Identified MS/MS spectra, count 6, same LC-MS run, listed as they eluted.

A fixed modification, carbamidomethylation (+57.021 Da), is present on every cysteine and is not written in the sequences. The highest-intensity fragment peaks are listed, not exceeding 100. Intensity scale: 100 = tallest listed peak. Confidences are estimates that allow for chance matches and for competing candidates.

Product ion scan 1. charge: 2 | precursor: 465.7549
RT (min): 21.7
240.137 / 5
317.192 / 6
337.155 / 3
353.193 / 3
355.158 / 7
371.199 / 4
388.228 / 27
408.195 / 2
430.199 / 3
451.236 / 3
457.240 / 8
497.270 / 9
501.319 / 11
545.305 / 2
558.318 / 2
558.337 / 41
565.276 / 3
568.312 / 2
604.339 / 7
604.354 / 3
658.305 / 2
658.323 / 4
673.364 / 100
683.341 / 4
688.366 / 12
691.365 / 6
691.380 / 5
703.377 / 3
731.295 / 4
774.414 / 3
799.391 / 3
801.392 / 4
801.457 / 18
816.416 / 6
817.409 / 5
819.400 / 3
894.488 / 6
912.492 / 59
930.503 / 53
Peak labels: y3 +AAR at 317.19 | y4 +A at 388.23 | y5 +L at 501.32 | y6 +G at 558.34 | y7 +D at 673.36 | y8 +K at 801.46 | b4 at 430.20 | y4-NH3 at 371.20 | b2-H2O at 240.14 | b3-H2O at 355.16 | precursor-NH3²⁺ at 457.24 | precursor at 930.50
Possible peptides: {"EKDGLAAAR": "very high, 99%"}
Modified residues: none; Explained intensity: 63%

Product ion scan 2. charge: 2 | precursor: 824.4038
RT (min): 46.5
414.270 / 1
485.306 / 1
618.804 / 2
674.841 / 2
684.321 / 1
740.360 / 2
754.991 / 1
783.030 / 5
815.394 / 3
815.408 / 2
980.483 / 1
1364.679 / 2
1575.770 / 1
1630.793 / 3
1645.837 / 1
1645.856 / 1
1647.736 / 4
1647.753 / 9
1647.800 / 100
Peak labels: y4 at 414.27 | y5 +A at 485.31 | y9 at 980.48 | y13 at 1364.68 | y14²⁺ +D at 740.36 | precursor-H2O²⁺ at 815.39 | precursor at 1647.80
Possible peptides: {"APDGVDIEHNDAPGLK": "high, 90%"}
Modified residues: none; Explained intensity: 77%

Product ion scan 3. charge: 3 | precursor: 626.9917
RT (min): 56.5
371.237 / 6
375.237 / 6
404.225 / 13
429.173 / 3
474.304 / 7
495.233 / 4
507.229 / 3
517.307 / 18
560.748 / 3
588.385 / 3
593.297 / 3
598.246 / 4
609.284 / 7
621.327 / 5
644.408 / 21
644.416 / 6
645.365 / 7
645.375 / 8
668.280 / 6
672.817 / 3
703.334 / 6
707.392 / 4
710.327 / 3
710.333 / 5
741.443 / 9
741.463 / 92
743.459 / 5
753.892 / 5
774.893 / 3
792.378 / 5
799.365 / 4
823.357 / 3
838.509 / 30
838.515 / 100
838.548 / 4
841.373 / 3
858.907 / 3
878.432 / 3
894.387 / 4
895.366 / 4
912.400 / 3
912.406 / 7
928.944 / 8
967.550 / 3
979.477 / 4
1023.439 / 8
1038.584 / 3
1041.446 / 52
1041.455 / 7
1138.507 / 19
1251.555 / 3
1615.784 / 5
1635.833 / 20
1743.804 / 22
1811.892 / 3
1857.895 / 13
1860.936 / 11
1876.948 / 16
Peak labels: y3 +SLR at 375.24 | y4 +V at 474.30 | y6 +GI at 644.41 | y7 +P at 741.46 | y7²⁺ at 371.24 | y8 +P at 838.52 | y9 +E at 967.55 | y10 +A at 1038.58 | y15 at 1635.83 | b5 at 609.28 | b6 +T at 710.33 | b7 +M at 841.37 | b8 +A at 912.41 | b9 +E at 1041.45 | b10 +P at 1138.51 | b13²⁺ +PGI at 703.33 | b7-H2O at 823.36 | b8-H2O at 894.39 | b8-NH3 at 895.37 | b9-H2O at 1023.44 | b10-H2O²⁺ at 560.75 | precursor-NH3³⁺ at 621.33 | internal-PMHTM at 598.25
Possible peptides: {"DKPMHTMAEPPGIVSLR": "very high, 99%"}
Modified residues: none; Explained intensity: 61%
Probably co-isolated: SKAEAESLYQSKYEELQITAGR, charge 4, m/z 626.07; its peaks: y4 at 404.23 | y5 at 517.31 | y6 at 645.37 | b9 at 979.48 | b15 at 1743.80

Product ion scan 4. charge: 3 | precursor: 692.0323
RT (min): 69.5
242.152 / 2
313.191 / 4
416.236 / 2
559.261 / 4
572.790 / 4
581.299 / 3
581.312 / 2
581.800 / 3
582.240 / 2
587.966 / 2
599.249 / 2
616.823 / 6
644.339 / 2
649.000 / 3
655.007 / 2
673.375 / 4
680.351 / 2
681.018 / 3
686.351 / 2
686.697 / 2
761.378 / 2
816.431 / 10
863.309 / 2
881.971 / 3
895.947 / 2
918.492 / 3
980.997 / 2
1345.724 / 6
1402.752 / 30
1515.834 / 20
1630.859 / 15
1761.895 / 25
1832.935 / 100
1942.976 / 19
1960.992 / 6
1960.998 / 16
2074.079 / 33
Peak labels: y9²⁺ at 581.30 | y10²⁺ +A at 616.82 | y11 +I at 1345.72 | y11²⁺ at 673.38 | y12 +G at 1402.75 | y13 +I at 1515.83 | y14 +D at 1630.86 | y15 +M at 1761.90 | y16 +A at 1832.94 | y17 +Q at 1960.99 | y17²⁺ at 981.00 | b2 +IQ at 242.15 | b3 +A at 313.19 | b5 +MD at 559.26 | y9-NH3²⁺ at 572.79 | y17-H2O at 1942.98 | precursor-NH3³⁺ at 686.35 | precursor at 2074.08 | y9²⁺ 13C at 581.80
Possible peptides: {"IQAMDIGIAPARLEEYQR": "very high, 99%"}
Modified residues: none; Explained intensity: 83%

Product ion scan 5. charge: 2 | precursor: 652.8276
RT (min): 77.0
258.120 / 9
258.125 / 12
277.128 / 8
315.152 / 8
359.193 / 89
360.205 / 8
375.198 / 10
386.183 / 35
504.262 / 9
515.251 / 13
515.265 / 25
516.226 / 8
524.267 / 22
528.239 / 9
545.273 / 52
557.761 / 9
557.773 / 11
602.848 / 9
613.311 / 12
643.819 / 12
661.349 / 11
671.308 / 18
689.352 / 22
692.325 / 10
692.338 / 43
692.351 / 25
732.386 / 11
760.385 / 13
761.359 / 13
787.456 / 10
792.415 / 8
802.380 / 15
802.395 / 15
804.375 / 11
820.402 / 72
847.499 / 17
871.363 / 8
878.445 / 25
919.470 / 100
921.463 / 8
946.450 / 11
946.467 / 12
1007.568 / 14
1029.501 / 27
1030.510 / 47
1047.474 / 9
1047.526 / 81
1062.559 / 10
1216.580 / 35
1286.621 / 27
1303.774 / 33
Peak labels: y3 +PDK at 359.19 | y4 +W at 545.27 | y5 +F at 692.34 | y6 +Q at 820.40 | y7 +V at 919.47 | y8 +Q at 1047.53 | y8²⁺ at 524.27 | b2 +AW at 258.13 | b3 +Q at 386.18 | b5 +VQ at 613.31 | b6 +F at 760.39 | b7 +W at 946.45 | y6-H2O at 802.40 | y8-NH3 at 1030.51 | y8-H2O²⁺ at 515.27 | y9-NH3 at 1216.58 | a6 at 732.39 | precursor-H2O²⁺ at 643.82
Possible peptides: {"AWQVQFWPDK": "very high, 99%"}
Modified residues: none; Explained intensity: 61%

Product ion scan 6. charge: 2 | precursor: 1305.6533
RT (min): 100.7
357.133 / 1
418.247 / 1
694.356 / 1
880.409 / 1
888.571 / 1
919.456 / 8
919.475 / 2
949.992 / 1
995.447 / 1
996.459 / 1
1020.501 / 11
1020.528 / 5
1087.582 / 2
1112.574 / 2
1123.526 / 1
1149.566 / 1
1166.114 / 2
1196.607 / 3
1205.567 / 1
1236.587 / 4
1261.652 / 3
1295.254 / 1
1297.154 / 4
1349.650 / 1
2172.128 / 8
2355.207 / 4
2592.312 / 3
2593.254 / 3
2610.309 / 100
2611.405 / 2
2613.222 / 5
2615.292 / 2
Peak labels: y8 at 919.46 | y9 +T at 1020.50 | y11 +LQ at 1261.65 | y21²⁺ at 1196.61 | b8 at 880.41 | b9 +D at 995.45 | b10 +Q at 1123.53 | b11 +L at 1236.59 | b12 +I at 1349.65 | precursor-NH3²⁺ at 1297.15 | precursor at 2610.31
Possible peptides: {"FAFSDQALDQLILQTPEFQVDGK": "high, 90%"}
Modified residues: none; Explained intensity: 73%

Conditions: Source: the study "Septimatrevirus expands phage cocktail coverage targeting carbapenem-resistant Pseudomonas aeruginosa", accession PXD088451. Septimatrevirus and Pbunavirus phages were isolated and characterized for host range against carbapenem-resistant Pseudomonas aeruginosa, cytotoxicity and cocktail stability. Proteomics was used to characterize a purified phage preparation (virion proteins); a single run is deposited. Cleaved with trypsin. Analysis was carried out on timsTOF HT.